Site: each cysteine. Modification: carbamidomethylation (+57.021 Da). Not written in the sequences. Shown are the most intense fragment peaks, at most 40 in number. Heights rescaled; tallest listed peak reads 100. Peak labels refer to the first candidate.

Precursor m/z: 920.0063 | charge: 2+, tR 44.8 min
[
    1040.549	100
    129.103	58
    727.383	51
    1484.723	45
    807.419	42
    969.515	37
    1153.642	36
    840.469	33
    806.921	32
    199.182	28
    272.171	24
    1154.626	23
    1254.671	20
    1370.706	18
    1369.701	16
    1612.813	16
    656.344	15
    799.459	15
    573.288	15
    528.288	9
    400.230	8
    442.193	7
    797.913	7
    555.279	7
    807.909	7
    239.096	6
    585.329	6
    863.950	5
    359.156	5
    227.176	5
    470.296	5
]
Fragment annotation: y2 at 272.171; y3 at 400.230; y4 at 528.288; y5 at 656.344; y6 at 727.383; y7 at 840.469; y8 at 969.515; y9 at 1040.549; y10 at 1153.642; y11 at 1254.671; y12 at 1369.701; y13 at 1484.723; y14 at 1612.813; y14^2 at 806.921; b2 at 227.176; b4 at 470.296; b5 at 585.329; b7 at 799.459; y14-18^2 at 797.913; a2 at 199.182; internal KDD at 359.156; y14^2 isotope at 807.419; y12 isotope at 1370.706
Interpretation: IIKDDTIAEIAQQQPR - 99%
Mods: none | Calculated mass: 1837.9898 Da | Matched intensity: 82% | Bonds covered: 13 of 15 | Source protein: Ribonuclease D (rnd, Q57DZ9) | Location: 236-251 | Measured neutral mass: 1837.998 Da | Order not fixed by the main ion series: P15-R16

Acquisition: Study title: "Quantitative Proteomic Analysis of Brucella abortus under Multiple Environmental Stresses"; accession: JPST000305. The sample was prepared from Brucella abortus. Cells were washed, sonicated in lysis buffer, then proteins were reduced, alkylated and trypsin-digested in solution. Nano-LC C18, 195 min gradient, Q Exactive HF, data-dependent top-15 HCD, label-free quantification with Proteome Discoverer/SEQUEST. The proteins underwent trypsin digestion.